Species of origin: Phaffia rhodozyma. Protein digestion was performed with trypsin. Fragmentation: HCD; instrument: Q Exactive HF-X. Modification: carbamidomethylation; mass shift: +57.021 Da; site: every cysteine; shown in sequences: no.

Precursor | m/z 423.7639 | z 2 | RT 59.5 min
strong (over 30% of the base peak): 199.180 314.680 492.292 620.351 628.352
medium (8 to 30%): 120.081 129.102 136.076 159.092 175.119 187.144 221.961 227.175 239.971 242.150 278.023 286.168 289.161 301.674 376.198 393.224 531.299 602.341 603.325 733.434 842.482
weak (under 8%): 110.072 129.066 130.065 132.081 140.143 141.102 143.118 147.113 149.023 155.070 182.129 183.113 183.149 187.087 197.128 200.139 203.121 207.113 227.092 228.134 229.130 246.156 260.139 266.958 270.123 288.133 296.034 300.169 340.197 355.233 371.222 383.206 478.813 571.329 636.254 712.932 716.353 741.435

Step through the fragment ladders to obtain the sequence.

The precursor, m/z 423.7639 with charge state 2+, has neutral mass 845.513 Da.

y ions read from the C-terminal end; the starting point is water plus a proton (19.018):
y1 175.119: +156.101 = R
y2 246.156: +71.037 = A
y3 393.224: +147.068 = F
y4 492.292: +99.068 = V
y5 620.351: +128.059 = Q
y6 733.434: +113.083 = L/I
Whole peptide (MH+) minus the last y ion: 113.09 = L/I

b series, read from the N-terminus, starting from a proton (1.007):
b2 227.175: +226.168 = tentatively L/I + L/I
b3 355.233: +128.058 = Q

The peptide matched here is ILQVFAR; its mass is calculated as 845.512 Da. The masses do not tell L from I, so that choice is not read from the ladders.

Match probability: 99%
Peak labels: 120.081: imm. F | 175.119: y1 | 199.180: a2 | 200.139: internal QV-CO | 227.175: b2 | 228.134: internal QV | 229.130: y2-NH3 | 242.150: internal LQ | 246.156: y2 | 355.233: b3 | 376.198: y3-NH3 | 393.224: y3 | 492.292: y4 | 603.325: y5-NH3 | 620.351: y5 | 733.434: y6